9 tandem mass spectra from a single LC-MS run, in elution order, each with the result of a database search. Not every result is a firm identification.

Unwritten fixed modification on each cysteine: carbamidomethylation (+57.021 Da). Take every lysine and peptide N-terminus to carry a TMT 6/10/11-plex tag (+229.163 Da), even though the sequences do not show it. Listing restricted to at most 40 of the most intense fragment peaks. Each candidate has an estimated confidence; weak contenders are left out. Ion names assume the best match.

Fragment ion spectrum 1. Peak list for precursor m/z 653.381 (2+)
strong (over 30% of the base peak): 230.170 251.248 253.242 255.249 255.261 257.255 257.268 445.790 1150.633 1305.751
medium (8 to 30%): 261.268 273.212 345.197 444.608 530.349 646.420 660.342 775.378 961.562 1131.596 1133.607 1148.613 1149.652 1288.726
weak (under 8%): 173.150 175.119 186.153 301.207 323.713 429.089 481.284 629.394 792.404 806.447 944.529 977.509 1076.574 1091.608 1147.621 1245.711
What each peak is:
175.119,y1
230.170,intact tag
345.197,b1
481.284,y6^2+
629.394,y3-NH3
646.420,y3
660.342,b4
944.529,y6-NH3
961.562,y6
1305.751,p
Candidate sequences:
  DISDNKR - 70%
  another sequence or form - 30%

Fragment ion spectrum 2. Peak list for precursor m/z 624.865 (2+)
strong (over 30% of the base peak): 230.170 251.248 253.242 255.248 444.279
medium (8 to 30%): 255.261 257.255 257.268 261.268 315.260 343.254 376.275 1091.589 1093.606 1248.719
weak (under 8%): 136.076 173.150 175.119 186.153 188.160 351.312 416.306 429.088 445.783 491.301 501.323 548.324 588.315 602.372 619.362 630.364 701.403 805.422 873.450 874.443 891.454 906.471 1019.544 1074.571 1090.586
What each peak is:
230.170,intact tag
315.260,a1
343.254,b1
376.275,y1
416.306,a2
491.301,y2
501.323,b3
548.324,y3
602.372,a4
619.362,y4
630.364,b4
701.403,b5
805.422,y6
873.450,b7
906.471,y7
1248.719,p
Candidate sequences:
  LTGEAGDK - 90%

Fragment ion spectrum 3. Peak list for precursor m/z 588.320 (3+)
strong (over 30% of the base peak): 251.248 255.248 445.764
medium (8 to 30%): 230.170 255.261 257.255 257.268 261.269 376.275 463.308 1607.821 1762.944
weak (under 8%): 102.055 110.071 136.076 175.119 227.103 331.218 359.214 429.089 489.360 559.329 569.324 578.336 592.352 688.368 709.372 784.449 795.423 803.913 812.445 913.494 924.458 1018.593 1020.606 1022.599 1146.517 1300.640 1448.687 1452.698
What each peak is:
102.055,imm E
230.170,intact tag
331.218,a1
359.214,b1
376.275,y1
463.308,y2
569.324,b3-NH3
578.336,y3
709.372,y4
784.449,a5
795.423,b5-NH3
812.445,b5
924.458,b6-NH3
1300.640,b9
1762.944,p
Candidate sequences:
  EARPEELMDSK - 90%

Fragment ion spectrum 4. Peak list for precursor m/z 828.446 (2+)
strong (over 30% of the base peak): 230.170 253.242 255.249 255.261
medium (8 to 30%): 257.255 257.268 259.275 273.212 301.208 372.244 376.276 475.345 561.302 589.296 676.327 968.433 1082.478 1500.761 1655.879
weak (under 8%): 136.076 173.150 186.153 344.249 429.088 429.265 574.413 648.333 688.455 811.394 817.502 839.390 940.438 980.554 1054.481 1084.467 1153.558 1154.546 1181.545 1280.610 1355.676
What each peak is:
136.076,imm Y
230.170,intact tag
273.212,a1
301.208,b1
344.249,a2
372.244,b2
376.276,y1
429.265,b3
475.345,y2
561.302,a4
574.413,y3
589.296,b4
688.455,y4
940.438,a7
968.433,b7
1054.481,a8
1082.478,b8
1181.545,b9
1280.610,b10
1355.676,y10
1655.879,p
Candidate sequences:
  AAGCDYTNVVK - 99%

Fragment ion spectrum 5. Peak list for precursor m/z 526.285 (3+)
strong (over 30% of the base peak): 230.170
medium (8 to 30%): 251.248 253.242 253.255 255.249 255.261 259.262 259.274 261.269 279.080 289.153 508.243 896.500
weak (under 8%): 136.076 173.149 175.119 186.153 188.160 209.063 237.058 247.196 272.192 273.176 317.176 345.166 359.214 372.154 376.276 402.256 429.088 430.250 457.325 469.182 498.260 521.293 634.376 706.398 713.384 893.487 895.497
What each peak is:
230.170,intact tag
359.214,b1
376.276,y1
402.256,a2
430.250,b2
706.398,y4
713.384,b4
Candidate sequences:
  EAPWASNSEK - 90%

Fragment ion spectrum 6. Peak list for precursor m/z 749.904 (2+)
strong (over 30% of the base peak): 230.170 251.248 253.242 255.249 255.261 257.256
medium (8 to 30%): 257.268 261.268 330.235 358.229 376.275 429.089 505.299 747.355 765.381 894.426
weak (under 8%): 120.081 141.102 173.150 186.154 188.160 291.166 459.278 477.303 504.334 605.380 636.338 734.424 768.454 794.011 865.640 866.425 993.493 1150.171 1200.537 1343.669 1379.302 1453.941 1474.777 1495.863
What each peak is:
120.081,imm F
230.170,intact tag
330.235,a1
358.229,b1
376.275,y1
477.303,a2
504.334,y2
505.299,b2
605.380,y3
636.338,b3
734.424,y4
765.381,b4
866.425,a5
894.426,b5
Candidate sequences:
  QFMEETQK - 99%

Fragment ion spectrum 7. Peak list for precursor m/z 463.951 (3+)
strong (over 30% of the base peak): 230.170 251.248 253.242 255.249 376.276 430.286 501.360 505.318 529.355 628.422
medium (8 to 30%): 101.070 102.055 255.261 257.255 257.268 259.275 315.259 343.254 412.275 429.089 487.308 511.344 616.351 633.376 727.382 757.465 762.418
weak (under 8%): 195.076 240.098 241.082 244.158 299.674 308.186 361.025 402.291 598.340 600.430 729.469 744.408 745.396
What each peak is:
101.070,imm Q
102.055,imm E
230.170,intact tag
244.158,y2-H2O^2+
308.186,y3-H2O^2+
315.259,a1
343.254,b1
376.276,y1
402.291,a2
412.275,b2-H2O
430.286,b2
487.308,y2-H2O
501.360,a3
505.318,y2
511.344,b3-H2O
529.355,b3
600.430,a4
616.351,y3-NH3
628.422,b4
633.376,y3
729.469,a5
744.408,y4-H2O
745.396,y4-NH3
757.465,b5
762.418,y4
Candidate sequences:
  ISVVEQEK - 99%

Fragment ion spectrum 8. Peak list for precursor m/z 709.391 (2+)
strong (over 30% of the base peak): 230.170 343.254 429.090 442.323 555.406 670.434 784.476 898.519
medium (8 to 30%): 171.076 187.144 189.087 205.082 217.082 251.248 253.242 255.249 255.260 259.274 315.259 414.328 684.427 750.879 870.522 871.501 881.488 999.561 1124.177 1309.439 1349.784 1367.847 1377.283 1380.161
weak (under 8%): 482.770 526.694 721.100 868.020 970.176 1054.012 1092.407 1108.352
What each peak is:
189.087,internal TD-CO
205.082,y2
217.082,internal TD
230.170,intact tag
315.259,a1
343.254,b1
414.328,a2
442.323,b2
555.406,b3
670.434,b4
784.476,b5
870.522,a6
881.488,b6-NH3
898.519,b6
999.561,b7
Candidate sequences:
  IVLDNNTLTDA - 99%

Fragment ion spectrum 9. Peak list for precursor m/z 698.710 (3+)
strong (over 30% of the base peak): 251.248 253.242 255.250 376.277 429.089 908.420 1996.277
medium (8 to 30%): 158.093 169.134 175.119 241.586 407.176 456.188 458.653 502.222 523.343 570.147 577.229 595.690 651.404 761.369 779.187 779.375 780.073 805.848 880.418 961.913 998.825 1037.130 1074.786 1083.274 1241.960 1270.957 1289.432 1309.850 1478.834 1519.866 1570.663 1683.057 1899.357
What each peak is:
376.277,y1
523.343,y2
651.404,y3
761.369,b5-H2O
779.375,b5
908.420,b6
Candidate sequences:
  DGEFTEIPVPEQFK - 90%

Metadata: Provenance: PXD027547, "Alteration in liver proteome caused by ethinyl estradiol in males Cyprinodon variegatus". The sample originates from Cyprinodon variegatus. Sample conditions: run type: fraction series; material: liver; sex: male; TMT mix: 5 ethinyl estradiol 100 ng/L pools and 5 solvent control (DMSO) pools; time: 7 days exposure. The proteins had been digested by trypsin. Recorded on LTQ Orbitrap Elite.